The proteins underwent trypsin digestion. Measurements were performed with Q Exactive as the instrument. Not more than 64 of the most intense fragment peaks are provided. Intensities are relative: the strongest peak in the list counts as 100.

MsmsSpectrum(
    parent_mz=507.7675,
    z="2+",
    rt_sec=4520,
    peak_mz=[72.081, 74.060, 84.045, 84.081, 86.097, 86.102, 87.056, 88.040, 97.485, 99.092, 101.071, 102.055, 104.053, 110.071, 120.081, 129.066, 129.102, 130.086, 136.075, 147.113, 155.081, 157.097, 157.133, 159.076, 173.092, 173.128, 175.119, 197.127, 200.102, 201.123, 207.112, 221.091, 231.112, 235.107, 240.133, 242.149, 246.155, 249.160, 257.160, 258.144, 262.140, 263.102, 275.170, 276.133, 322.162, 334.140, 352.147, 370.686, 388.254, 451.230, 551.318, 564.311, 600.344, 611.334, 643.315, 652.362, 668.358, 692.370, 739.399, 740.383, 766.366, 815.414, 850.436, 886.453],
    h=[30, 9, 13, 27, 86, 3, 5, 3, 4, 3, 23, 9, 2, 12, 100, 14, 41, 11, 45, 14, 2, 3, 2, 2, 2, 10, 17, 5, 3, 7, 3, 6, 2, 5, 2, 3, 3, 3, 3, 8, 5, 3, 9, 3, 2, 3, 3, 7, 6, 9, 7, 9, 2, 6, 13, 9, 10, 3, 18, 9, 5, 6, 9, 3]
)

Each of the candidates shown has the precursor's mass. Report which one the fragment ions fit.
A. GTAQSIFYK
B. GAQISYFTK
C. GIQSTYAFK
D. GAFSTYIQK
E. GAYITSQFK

D, that is, GAFSTYIQK.

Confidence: 99%
Ion assignments: 147.113 y1 +K | 275.170 y2 +Q | 388.254 y3 +I | 551.318 y4 +Y | 652.362 y5 +T | 739.399 y6 +S | 886.453 y7 +F | 129.066 b2 +GA | 276.133 b3 +F | 129.102 y1-H2O | 130.086 y1-NH3 | 257.160 y2-H2O | 258.144 y2-NH3 | 101.071 a2 | 207.112 int(FS-CO) | 235.107 int(FS) | 242.149 int(IQ) | 334.140 int(STY-H2O) | 352.147 int(STY) | 74.060 immonium T | 84.045 immonium Q-NH3 | 84.081 immonium K-NH3 | 86.097 immonium L/I | 120.081 immonium F | 136.075 immonium Y
Likely interfering peptide: YGTQIFER/2 at m/z 507.26, with 175.119 y1 | 221.091 b2 | 451.230 y3 | 564.311 y4 | 692.370 y5 | 850.436 y7